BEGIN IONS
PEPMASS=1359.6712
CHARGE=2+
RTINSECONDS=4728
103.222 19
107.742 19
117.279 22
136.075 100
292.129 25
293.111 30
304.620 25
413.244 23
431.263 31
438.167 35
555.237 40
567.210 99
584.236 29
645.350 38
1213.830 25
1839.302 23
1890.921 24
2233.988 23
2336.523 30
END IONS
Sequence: QYYEMLYNTADELLNLVVDQGVK 60%
Neutral mass: 2717.328 Da
Ion assignments: imm(Y) 136.075, b2 292.129, internal YE 293.111, y4 431.263, b3-NH3 438.167, b4-NH3 567.210, b4 584.236, y6 645.350

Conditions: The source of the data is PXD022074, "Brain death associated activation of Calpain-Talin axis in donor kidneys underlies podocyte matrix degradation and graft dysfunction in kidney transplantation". Sample origin: Homo sapiens. Recorded for this sample: run type: fraction series; material: kidney cortex biopsy, pooled; fraction: gel slice 07. The digest was prepared with trypsin. What were the spectra measured on? Q Exactive HF.